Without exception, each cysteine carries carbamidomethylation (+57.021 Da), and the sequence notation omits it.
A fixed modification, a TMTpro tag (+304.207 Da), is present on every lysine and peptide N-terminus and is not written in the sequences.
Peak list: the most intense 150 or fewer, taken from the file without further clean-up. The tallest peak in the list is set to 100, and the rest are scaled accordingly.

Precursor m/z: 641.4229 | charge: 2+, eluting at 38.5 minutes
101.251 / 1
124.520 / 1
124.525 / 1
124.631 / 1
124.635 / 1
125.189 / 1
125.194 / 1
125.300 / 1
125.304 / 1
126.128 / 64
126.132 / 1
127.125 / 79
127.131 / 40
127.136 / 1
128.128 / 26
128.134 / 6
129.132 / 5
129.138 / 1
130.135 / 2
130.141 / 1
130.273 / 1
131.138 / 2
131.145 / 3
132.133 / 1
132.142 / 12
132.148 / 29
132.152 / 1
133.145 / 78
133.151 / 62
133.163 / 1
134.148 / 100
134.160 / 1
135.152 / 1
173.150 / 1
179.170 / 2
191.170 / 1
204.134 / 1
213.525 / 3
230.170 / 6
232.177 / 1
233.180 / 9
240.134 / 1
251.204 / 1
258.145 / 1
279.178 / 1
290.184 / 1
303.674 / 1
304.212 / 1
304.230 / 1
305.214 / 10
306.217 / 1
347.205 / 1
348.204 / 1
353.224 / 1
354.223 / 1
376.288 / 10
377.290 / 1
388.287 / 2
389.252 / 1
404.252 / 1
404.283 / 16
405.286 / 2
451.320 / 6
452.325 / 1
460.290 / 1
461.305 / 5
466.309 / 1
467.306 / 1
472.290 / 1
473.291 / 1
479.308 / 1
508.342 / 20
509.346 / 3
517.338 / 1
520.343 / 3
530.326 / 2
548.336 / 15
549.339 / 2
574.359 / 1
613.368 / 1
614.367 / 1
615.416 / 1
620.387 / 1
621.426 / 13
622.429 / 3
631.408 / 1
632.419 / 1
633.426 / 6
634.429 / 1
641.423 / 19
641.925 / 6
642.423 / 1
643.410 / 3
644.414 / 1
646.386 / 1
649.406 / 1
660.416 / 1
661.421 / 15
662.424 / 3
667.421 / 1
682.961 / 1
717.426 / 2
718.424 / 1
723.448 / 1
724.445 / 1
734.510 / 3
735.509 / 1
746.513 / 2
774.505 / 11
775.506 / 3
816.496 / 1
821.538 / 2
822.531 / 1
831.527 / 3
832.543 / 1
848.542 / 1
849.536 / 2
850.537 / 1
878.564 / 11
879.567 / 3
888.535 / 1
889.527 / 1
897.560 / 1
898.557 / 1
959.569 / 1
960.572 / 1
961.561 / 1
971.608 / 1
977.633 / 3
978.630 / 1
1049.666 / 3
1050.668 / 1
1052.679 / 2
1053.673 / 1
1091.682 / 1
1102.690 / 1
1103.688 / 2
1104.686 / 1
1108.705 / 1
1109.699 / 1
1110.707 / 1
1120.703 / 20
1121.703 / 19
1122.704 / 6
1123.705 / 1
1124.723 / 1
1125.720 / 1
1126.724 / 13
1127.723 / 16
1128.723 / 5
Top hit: VGSIIGK, probability 0.99
Calculated monoisotopic mass: 1280.8313 Da
Precursor mass error: -0.1 ppm
Matched intensity: 82%
Cleavages seen: 6 of 6
Neutral mass: 1280.831 Da
Order not shown by the fragments: none
Fragment assignments: y1 = 451.320, y2 = 508.342, y3 = 621.426, y4 = 734.510, y5 = 821.538, y6 = 878.564, b1 = 404.283, b2 = 461.305, b3 = 548.336, b4 = 661.421, b5 = 774.505, b6 = 831.527, b3-H2O = 530.326, b4-H2O = 643.410, a1 = 376.288, a3 = 520.343, a4 = 633.426, a5 = 746.513, parent-H2O++ = 632.419, parent++ = 641.423, internal GSI-H2O = 240.134, internal GSI = 258.145, intact tag = 305.214, reporter = 126.128, reporter = 126.132, reporter = 127.125, reporter = 127.131, reporter = 127.136, reporter = 128.128, reporter = 128.134, reporter = 129.132, reporter = 129.138, reporter = 130.135, reporter = 130.141, reporter = 131.138, reporter = 131.145, reporter = 132.133, reporter = 132.142, reporter = 132.148, reporter = 132.152, reporter = 133.145, reporter = 133.151, reporter = 134.148, reporter = 134.160, reporter = 135.152, intact tag M+1 = 306.217, a1 M+1 = 377.290, b1 M+1 = 405.286, y1 M+1 = 452.325, y2 M+1 = 509.346, b3 M+1 = 549.339, y3 M+1 = 622.429, a4 M+1 = 634.429, parent++ M+1 = 641.925, parent++ M+2 = 642.423, b4-H2O M+1 = 644.414, b4 M+1 = 662.424, y4 M+1 = 735.509, b5 M+1 = 775.506, y6 M+1 = 879.567

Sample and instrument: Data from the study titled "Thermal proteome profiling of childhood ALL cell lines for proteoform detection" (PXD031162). The sample was taken from Homo sapiens. Peptides were produced with trypsin as the protease. Setup: Q Exactive HF, HCD.